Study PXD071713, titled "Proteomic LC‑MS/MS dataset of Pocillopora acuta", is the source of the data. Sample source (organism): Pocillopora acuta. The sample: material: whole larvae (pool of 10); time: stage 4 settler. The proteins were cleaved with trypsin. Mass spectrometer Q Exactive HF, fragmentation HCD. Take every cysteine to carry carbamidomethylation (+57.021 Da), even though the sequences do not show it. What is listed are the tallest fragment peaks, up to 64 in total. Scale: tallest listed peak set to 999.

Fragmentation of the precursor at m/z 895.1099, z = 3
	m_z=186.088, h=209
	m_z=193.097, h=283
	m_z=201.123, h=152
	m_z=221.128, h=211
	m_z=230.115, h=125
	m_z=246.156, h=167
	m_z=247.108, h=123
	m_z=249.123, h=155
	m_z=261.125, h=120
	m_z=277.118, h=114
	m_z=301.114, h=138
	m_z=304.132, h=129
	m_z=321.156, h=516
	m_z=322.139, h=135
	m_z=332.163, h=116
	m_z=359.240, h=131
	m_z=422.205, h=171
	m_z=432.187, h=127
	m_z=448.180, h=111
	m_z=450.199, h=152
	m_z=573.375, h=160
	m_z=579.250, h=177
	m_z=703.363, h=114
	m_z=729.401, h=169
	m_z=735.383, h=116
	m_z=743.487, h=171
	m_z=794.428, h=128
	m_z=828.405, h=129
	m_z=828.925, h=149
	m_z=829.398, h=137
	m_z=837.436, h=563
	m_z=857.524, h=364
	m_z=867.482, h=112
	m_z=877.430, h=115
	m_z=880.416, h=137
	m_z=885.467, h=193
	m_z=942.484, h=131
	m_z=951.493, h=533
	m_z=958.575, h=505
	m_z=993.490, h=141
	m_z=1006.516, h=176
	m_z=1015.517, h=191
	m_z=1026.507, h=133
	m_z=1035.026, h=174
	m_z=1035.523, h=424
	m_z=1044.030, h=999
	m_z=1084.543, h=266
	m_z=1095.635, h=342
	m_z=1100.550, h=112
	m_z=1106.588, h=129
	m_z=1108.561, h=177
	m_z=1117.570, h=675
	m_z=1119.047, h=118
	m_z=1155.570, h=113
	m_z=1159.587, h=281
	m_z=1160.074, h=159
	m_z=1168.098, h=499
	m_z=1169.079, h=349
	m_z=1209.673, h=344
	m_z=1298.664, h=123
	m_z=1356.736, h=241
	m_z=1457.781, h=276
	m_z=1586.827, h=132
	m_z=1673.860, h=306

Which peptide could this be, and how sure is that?
GAGYTFGQDISETFNHTNGLTLIAR
Probability: 0.99

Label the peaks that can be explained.
- 186.088: b3
- 201.123: internal IS
- 221.128: internal TF-CO
- 246.156: y2
- 249.123: internal TF
- 301.114: internal GQD
- 304.132: internal GYT-H2O
- 322.139: internal GYT
- 359.240: y3
- 422.205: a5
- 432.187: b5-H2O
- 450.199: b5
- 573.375: y5
- 579.250: b6-H2O
- 729.401: y13²⁺
- 743.487: y7
- 828.925: y15-NH3²⁺
- 837.436: y15²⁺
- 857.524: y8
- 885.467: y16-NH3²⁺
- 942.484: y17-H2O²⁺
- 951.493: y17²⁺
- 958.575: y9
- 1006.516: y18-H2O²⁺
- 1015.517: y18²⁺
- 1035.026: y19-H2O²⁺
- 1035.523: y19-NH3²⁺
- 1044.030: y19²⁺
- 1095.635: y10
- 1108.561: y20-H2O²⁺
- 1117.570: y20²⁺
- 1159.587: y21-NH3²⁺
- 1168.098: y21²⁺
- 1209.673: y11
- 1356.736: y12
- 1457.781: y13
- 1586.827: y14
- 1673.860: y15

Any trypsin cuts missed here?
The peptide contains none.

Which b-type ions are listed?
b3 and b5.